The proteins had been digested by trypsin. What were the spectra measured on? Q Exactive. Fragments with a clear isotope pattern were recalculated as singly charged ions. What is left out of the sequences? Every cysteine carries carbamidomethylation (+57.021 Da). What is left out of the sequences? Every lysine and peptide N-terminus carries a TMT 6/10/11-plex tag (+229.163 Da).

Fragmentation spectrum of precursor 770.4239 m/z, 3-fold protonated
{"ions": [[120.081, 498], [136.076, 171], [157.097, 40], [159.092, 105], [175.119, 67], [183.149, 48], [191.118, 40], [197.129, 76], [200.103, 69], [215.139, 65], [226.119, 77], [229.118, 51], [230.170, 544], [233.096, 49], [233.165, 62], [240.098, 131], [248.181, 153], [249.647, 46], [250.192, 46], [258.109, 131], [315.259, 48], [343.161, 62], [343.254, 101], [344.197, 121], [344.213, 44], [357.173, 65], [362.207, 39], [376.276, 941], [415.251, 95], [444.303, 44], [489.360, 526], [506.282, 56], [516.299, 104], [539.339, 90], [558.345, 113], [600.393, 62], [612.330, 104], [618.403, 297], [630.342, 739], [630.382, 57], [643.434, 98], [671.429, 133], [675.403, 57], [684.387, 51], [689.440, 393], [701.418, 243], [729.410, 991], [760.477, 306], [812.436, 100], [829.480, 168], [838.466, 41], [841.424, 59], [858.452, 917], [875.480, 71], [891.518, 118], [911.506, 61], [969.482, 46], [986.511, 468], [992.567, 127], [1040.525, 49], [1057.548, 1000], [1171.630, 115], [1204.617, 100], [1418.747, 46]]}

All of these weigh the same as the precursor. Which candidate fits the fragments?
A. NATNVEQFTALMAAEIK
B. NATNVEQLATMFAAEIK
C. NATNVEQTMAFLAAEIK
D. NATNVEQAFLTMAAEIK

Select D (NATNVEQAFLTMAAEIK). Matches among the b and y ions: 14 for A, 12 for B, 12 for C and 17 for D.

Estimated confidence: 99%
Fragment ions: 120.081 -> Imm-F, 197.129 -> LT-H2O internal, 200.103 -> QA internal, 215.139 -> LT internal, 229.118 -> VE internal, 230.170 -> cleaved tag, 233.096 -> TM internal, 240.098 -> EQ-H2O internal, 258.109 -> EQ internal, 343.161 -> NVE internal, 344.197 -> FLT-H2O internal, 344.213 -> b1, 362.207 -> FLT internal, 376.276 -> y1, 415.251 -> b2, 489.360 -> y2, 516.299 -> b3, 600.393 -> y3-H2O, 612.330 -> b4-H2O, 618.403 -> y3, 630.342 -> b4, 671.429 -> y4-H2O, 689.440 -> y4, 701.418 -> a5, 729.410 -> b5, 760.477 -> y5, 841.424 -> b6-NH3, 858.452 -> b6, 891.518 -> y6, 969.482 -> b7-NH3, 986.511 -> b7, 992.567 -> y7, 1040.525 -> b8-NH3, 1057.548 -> b8, 1204.617 -> b9, 1418.747 -> b11